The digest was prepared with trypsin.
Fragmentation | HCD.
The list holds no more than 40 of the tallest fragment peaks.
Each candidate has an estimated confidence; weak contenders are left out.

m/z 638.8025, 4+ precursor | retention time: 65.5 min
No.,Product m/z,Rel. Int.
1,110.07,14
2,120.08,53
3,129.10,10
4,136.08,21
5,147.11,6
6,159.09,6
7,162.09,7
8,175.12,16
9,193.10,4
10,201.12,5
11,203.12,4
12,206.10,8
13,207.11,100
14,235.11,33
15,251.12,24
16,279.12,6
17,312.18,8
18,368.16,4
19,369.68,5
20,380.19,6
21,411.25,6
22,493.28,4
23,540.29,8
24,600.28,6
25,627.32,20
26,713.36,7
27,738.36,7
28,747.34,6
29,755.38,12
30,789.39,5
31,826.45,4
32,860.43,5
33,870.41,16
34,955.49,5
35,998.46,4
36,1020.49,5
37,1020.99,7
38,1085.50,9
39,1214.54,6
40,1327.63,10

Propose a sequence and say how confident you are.
SFMFGYLEHILESQDQSEVHR (confidence 99%)

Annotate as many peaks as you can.
y1 = 175.12, y2 = 312.18, y3 = 411.25, y4 = 540.29, y5 = 627.32, y6 = 755.38, y7 = 870.41, y8 = 998.46, y9 = 1085.50, y10 = 1214.54, y11 = 1327.63, y13++ = 789.39, y17++ = 1020.49, b2 = 235.11, y6-NH3 = 738.36, y6-NH3++ = 369.68, a2 = 207.11, int(FM-CO) = 251.12, int(FM) = 279.12, int(FGY) = 368.16, int(LEH) = 380.19, int(LEHI) = 493.28, immonium H = 110.07, immonium F = 120.08, immonium Y = 136.08, y17++ 13C = 1020.99

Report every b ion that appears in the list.
b2.

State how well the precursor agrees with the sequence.
The mass error is +0.3 ppm, as the calculated m/z is 638.8023.